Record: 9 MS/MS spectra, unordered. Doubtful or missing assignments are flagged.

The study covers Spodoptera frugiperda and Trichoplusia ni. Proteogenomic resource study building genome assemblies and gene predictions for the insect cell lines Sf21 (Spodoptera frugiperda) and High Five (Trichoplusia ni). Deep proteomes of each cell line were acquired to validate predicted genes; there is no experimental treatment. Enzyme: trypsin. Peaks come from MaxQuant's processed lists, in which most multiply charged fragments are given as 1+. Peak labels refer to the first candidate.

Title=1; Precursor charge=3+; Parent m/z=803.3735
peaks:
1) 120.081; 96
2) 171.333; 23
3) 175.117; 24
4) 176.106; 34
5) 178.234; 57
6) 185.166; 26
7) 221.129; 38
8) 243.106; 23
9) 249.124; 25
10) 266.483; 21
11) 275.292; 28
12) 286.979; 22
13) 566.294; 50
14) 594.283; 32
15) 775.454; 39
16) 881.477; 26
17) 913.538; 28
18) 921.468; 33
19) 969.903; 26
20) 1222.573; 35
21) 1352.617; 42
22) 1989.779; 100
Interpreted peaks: nothing assigned
Peptide call: unidentified
Neutral mass: 2407.099 Da

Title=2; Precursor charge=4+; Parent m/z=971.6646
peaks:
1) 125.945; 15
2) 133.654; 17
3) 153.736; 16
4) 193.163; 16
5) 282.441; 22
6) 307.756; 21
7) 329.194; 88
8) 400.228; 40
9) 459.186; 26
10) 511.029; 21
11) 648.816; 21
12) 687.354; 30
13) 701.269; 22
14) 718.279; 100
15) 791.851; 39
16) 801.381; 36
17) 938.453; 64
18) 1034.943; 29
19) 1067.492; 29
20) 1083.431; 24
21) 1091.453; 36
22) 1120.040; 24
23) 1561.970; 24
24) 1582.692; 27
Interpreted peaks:
329.194 → y3 +PGR
400.228 → y4 +A
687.354 → y7 +SAE
801.381 → y8 +N
938.453 → y9 +H
1067.492 → y10 +E
1582.692 → y16
791.851 → y16²⁺
1091.453 → y22²⁺
718.279 → b6
459.186 → int TDNQ
Peptide call: (ac)-ANNDNFAQDVTDNQLNGNAENGGGDTQEHNSAEAPGR
Reliability: highly likely
Calculated mass: 3882.6298 Da; Neutral mass: 3882.629 Da

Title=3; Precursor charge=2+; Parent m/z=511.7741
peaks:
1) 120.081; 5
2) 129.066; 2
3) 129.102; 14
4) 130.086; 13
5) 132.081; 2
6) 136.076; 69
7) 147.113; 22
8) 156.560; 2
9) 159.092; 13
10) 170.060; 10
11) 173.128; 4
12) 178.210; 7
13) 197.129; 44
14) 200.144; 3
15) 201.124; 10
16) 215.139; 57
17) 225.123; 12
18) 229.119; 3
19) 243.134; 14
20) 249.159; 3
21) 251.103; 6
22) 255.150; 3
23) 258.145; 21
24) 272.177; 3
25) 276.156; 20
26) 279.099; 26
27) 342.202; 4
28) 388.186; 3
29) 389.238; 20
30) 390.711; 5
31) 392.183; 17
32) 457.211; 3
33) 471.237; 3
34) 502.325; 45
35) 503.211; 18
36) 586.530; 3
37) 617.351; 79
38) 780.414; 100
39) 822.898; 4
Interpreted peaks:
147.113 → y1 +K
276.156 → y2 +E
389.238 → y3 +L
502.325 → y4 +L
617.351 → y5 +D
780.414 → y6 +Y
390.711 → y6²⁺
243.134 → b2 +EL
129.102 → y1-H2O
130.086 → y1-NH3
258.145 → y2-H2O
225.123 → b2-H2O
388.186 → b3-H2O
503.211 → b4-H2O
215.139 → a2
201.124 → int DL-CO
229.119 → int DL
251.103 → int YD-CO
279.099 → int YD
342.202 → int DLL
392.183 → int LYD
136.076 → imm(Y)
Peptide call: ELYDLLEK
Reliability: almost certain
Calculated mass: 1021.5332 Da; Source protein: Proteasome assembly chaperone 1 (LOC113498302, A0A7E5W1A8); Protein's organism: Trichoplusia ni; Neutral mass: 1021.534 Da

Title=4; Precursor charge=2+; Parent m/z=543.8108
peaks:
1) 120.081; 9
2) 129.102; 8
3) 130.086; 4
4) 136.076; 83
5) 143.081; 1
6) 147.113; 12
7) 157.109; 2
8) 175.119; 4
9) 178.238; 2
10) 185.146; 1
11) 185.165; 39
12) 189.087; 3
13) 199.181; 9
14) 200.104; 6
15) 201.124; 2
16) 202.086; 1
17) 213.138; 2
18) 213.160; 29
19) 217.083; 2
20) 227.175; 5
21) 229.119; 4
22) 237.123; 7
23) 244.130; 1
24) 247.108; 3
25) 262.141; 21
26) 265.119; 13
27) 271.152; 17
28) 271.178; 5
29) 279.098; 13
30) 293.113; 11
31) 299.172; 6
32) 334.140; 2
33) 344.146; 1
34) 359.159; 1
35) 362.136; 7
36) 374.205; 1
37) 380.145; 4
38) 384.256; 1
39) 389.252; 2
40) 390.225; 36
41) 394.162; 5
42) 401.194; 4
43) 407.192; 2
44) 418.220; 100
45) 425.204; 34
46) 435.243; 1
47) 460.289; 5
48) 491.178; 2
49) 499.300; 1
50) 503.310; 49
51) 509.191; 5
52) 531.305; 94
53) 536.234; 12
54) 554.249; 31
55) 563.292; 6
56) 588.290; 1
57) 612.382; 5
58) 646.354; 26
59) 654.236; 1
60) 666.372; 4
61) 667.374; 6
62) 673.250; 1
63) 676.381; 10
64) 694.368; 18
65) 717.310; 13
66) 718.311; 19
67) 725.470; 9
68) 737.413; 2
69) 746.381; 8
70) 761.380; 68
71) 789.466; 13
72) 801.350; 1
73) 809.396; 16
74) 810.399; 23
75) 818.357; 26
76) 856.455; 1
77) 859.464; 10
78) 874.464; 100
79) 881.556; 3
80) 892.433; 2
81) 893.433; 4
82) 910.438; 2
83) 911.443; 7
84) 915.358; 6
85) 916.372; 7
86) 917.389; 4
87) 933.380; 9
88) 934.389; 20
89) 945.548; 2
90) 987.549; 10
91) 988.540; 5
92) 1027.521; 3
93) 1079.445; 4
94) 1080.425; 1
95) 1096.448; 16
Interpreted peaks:
175.119 → y1 +R
389.252 → y3 +TL
460.289 → y4 +A
646.354 → y6 +DA
761.380 → y7 +D
874.464 → y8 +L
987.549 → y9 +L
213.160 → b2 +VL
157.109 → y1-H2O
271.178 → y2-NH3
856.455 → y8-H2O
185.165 → a2
244.130 → int AAT
344.146 → int LDD
359.159 → int DAAT
Peptide call: VLLDDAATLR
Reliability: about even
Next best: VLIDDAATLR (about even)
Neutral mass: 1085.607 Da

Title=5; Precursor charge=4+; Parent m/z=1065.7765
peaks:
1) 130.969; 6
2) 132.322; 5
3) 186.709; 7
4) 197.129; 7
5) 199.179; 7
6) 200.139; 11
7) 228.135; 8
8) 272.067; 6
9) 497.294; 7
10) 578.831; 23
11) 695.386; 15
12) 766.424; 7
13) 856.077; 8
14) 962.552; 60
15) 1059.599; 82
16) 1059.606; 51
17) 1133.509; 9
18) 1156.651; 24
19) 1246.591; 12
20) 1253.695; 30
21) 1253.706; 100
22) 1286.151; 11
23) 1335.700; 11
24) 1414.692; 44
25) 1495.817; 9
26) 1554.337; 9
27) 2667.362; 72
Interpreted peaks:
695.386 → y6
766.424 → y7 +A
962.552 → y9 +PV
1059.599 → y10 +P
1156.651 → y11 +P
578.831 → y11²⁺
1253.695 → y12 +P
2667.362 → y25
228.135 → b2 +NL
200.139 → a2
197.129 → int PV
Peptide call: NLSNSFLQDEMSNLPPAYDSIHHDLPAPPPPVAPTPQPR
Reliability: about even
Neutral mass: 4259.077 Da

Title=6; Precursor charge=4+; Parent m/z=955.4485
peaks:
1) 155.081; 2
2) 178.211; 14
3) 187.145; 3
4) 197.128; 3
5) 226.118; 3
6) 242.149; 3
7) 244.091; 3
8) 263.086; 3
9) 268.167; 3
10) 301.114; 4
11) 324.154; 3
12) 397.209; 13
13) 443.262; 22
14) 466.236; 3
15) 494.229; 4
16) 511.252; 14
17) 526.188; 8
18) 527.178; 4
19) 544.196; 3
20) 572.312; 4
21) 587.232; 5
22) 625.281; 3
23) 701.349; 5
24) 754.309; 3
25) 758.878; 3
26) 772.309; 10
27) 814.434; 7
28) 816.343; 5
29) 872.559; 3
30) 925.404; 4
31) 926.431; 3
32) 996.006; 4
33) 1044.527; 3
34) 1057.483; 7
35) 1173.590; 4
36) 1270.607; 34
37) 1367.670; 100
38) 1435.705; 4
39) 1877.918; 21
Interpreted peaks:
443.262 → y4
572.312 → y5 +E
701.349 → y6 +E
814.434 → y7 +L
1044.527 → y9 +TE
1270.607 → y11 +PE
1367.670 → y12 +P
1877.918 → y17
996.006 → y18²⁺ +L
244.091 → b2 +EN
544.196 → b5 +AND
772.309 → b7 +VE
526.188 → b5-H2O
527.178 → b5-NH3
754.309 → b7-H2O
155.081 → int PG
226.118 → int PQ
242.149 → int QI
268.167 → int LPG
301.114 → int AND
324.154 → int PPE
397.209 → int PGLE
511.252 → int PGLEN
587.232 → int PSEASD
Peptide call: ENANDVEPSEASDTQIQLPGLENPPETELEEPQAK
Reliability: highly likely
Calculated mass: 3817.7654 Da; Source protein: Sister chromatid cohesion protein PDS5 homolog B-B isoform X1 (LOC113494169, A0A7E5VIK8); Protein's organism: Trichoplusia ni; Neutral mass: 3817.765 Da

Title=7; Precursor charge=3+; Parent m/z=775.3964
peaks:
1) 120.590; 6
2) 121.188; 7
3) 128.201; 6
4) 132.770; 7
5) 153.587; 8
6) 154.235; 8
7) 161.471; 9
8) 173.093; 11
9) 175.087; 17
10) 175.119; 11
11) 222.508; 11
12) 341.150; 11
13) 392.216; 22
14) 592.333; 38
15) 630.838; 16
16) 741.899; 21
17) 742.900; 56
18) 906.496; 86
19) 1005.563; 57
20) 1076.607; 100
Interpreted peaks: nothing assigned
Peptide call: not identified
Neutral mass: 2323.167 Da

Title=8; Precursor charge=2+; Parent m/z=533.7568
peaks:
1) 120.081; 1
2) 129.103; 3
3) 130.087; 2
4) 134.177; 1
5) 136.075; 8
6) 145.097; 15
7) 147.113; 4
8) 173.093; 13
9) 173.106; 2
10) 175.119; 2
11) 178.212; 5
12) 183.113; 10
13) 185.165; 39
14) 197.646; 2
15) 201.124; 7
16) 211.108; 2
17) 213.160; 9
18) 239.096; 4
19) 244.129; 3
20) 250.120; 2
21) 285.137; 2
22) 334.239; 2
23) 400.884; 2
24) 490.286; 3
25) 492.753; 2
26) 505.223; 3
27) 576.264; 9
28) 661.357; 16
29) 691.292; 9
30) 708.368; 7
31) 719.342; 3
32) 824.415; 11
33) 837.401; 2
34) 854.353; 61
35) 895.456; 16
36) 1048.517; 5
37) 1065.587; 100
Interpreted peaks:
147.113 → y1 +K
505.223 → y4 +NED
576.264 → y5 +A
691.292 → y6 +D
854.353 → y7 +Y
213.160 → b2 +LV
129.103 → y1-H2O
130.087 → y1-NH3
244.129 → y2-H2O
185.165 → a2
136.075 → imm(Y)
Peptide call: LVYDANEDK
Reliability: highly likely
Calculated mass: 1065.4979 Da; Source protein: EIF-2-alpha kinase activator GCN1 (LOC113504678, A0A7E5WRW0); Protein's organism: Trichoplusia ni; Neutral mass: 1065.499 Da

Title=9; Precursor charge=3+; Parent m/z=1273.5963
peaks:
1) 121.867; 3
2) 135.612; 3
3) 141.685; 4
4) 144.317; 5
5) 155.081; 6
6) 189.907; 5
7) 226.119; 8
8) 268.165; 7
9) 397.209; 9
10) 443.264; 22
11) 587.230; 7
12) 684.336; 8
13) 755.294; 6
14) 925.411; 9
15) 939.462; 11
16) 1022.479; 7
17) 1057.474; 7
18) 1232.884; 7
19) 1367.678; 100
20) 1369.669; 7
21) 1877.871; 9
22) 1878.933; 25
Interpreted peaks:
443.264 → y4
1367.678 → y12
684.336 → y12²⁺
939.462 → y17²⁺
755.294 → b7-NH3
155.081 → int PG
226.119 → int PQ
268.165 → int LPG
397.209 → int PGLE
587.230 → int PSEASD
Peptide call: ENANDVEPSEASDTQIQLPGLENPPETELEEPQAK
Reliability: about even
Neutral mass: 3817.767 Da